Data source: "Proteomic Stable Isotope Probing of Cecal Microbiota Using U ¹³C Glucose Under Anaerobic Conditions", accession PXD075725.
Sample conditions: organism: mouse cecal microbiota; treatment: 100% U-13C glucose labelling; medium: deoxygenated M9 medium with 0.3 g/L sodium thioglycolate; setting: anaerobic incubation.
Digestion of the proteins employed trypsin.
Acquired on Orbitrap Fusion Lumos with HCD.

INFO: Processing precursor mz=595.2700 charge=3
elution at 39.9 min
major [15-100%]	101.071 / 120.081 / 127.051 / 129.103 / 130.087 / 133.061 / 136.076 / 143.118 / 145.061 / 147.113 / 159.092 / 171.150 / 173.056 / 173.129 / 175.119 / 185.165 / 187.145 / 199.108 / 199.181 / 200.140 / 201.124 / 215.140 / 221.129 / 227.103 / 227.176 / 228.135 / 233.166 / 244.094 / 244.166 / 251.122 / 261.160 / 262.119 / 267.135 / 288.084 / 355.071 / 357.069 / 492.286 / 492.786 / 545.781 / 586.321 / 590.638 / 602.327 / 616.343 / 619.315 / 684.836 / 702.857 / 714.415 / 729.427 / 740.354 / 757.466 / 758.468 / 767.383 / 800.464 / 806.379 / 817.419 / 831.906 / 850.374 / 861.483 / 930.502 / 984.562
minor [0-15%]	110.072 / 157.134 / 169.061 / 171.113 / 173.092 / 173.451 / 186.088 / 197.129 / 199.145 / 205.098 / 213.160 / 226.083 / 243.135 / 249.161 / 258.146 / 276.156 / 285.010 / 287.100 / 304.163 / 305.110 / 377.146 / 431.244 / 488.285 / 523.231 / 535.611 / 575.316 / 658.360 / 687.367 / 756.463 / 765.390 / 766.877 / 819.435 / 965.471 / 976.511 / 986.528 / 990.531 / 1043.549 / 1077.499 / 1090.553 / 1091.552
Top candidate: GDDQMFNDFKPNVEK 99%
PTMs: none | Monoisotopic mass: 1782.7883 Da | Error: -0.1 ppm | Bonds covered: 11 of 14 | Neutral mass: 1782.788 Da | Residues the ladder does not order: G1-D2, P11-V13
Matched peaks:
  120.081 F immonium
  619.315 y10++
  684.836 y11++
  586.321 y5
  129.103 y1-H2O
  740.354 y12-NH3++
  147.113 y1
  545.781 y9++
  173.056 b2
  806.379 y13++
  145.061 a2
  288.084 b3
  130.087 y1-NH3
  861.483 y7
  101.071 Q immonium
  714.415 y6
  377.146 int(FND)
  1091.552 y9 isotope
  976.511 y8
  258.146 y2-H2O
  1090.553 y9
  431.244 y7++
  276.156 y2